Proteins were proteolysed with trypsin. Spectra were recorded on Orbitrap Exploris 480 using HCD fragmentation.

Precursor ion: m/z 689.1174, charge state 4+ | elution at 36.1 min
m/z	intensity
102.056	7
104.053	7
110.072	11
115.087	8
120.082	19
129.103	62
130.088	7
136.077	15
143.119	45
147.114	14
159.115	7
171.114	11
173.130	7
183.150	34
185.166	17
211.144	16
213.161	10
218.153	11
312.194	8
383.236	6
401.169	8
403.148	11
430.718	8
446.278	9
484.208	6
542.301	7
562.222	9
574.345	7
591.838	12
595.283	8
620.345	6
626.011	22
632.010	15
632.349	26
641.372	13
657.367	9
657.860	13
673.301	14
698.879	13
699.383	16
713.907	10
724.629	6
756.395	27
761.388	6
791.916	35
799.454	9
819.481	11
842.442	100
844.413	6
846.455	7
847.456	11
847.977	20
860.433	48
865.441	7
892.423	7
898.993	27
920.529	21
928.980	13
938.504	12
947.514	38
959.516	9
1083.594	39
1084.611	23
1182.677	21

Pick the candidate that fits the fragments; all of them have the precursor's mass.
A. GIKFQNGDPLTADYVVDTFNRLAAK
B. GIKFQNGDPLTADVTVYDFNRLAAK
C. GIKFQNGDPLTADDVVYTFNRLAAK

Answer: C

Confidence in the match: 99%
Peak identities: 120.08 [imm. F] | 129.10 [y1-18] | 130.09 [y1-17] | 136.08 [imm. Y] | 143.12 [a2] | 147.11 [y1] | 171.11 [b2] | 183.15 [int. PL-28] | 211.14 [int. PL] | 218.15 [y2] | 312.19 [int. PLT] | 401.17 [int. ADDV] | 403.15 [int. TADD] | 430.72 [b8^2] | 446.28 [b4] | 542.30 [y9^2] | 574.35 [b5] | 591.84 [y10^2] | 632.01 [y17^3] | 632.35 [y17^3+i] | 641.37 [y11^2] | 698.88 [y12^2] | 699.38 [y12^2+i] | 756.40 [y13^2] | 791.92 [y14^2] | 819.48 [y7] | 842.44 [y15^2] | 860.43 [b8] | 898.99 [y16^2] | 920.53 [y8] | 938.50 [y17-18^2] | 947.51 [y17^2] | 1083.59 [y9] | 1182.68 [y10]